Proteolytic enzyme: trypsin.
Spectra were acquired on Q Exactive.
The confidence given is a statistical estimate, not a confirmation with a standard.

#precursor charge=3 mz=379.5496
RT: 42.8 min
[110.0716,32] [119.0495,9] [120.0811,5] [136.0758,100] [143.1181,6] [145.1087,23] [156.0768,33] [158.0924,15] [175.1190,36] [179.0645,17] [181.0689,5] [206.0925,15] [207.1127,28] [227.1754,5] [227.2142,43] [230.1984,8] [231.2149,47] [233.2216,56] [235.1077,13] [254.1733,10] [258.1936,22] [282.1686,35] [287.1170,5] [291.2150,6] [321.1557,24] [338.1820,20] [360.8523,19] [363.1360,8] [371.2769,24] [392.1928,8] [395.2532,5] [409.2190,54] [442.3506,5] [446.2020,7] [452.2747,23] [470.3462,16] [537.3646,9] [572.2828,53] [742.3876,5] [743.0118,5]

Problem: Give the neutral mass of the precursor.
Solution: From (m/z − 1.00728) × 3 we get 1135.627 Da.

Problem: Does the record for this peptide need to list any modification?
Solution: Yes. Mods: an iTRAQ 4-plex tag on the N-terminus.

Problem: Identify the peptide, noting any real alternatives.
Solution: [iTRAQ4plex]-HIGIYAYR - firm

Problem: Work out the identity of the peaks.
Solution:
136.0758 → Imm-Y
409.2190 → y3
572.2828 → y4
175.1190 → y1
282.1686 → b1
110.0716 → Imm-H
207.1127 → int. YA-CO
321.1557 → y2-NH3
452.2747 → b3
145.1087 → tag ion
338.1820 → y2
158.0924 → y1-NH3
235.1077 → int. YA
254.1733 → a1
392.1928 → y3-NH3
395.2532 → b2
742.3876 → y6

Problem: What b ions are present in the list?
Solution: b1, b2 and b3.

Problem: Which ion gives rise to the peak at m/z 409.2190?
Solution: m/z 409.2190 corresponds to y3, i.e. the last 3 residues (AYR), charge 1+.